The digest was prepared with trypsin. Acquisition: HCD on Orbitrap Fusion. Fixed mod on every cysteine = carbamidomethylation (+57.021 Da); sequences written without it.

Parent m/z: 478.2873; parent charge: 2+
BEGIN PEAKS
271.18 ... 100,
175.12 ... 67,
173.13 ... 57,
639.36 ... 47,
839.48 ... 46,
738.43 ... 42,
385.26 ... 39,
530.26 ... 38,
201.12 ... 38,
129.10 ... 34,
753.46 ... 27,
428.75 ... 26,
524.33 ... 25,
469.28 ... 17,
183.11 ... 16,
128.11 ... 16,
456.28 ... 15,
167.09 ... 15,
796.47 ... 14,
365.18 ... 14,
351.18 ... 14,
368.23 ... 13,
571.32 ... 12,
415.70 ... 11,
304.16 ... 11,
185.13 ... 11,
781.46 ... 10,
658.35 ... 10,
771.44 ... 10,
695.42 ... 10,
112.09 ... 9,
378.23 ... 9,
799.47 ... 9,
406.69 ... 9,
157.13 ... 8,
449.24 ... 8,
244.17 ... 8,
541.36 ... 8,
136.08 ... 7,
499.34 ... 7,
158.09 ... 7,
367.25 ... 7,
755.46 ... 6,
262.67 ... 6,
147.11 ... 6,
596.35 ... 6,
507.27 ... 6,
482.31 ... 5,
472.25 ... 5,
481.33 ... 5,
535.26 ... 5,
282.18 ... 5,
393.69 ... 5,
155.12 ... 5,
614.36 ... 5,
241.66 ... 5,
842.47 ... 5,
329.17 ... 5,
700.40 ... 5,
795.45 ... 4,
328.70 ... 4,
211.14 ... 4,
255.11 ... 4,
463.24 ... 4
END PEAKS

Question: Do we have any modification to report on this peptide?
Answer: No modification to report.

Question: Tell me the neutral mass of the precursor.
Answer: Result 954.560 Da; calc: (m/z − 1.00728) × 2.

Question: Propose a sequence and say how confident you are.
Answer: VTVDRPLR
Estimated probability: 0.99

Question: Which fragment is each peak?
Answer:
271.18 → y4++
175.12 → y1+
173.13 → a2+
639.36 → y5-NH3+
839.48 → y7-NH3+
738.43 → y6-NH3+
385.26 → y3+
201.12 → b2+
753.46 → a7+
428.75 → y7++
524.33 → y4-NH3+
469.28 → prec-H2O++
183.11 → b2-H2O+
368.23 → y3-NH3+
571.32 → b5+
781.46 → b7+
112.09 → Imm-R-NH3
378.23 → y6++
541.36 → y4+
158.09 → y1-NH3+
367.25 → y3-H2O+
755.46 → y6+
262.67 → y4-NH3++
282.18 → b3-H2O+
328.70 → y5++
211.14 → internal-PL
Likely also present: IALKPEER, charge 2, m/z 478.28; its peaks: b2+ 185.13, y2+ 304.16, y4+ 530.26, y5+ 658.35, y6+ 771.44, y7+ 842.47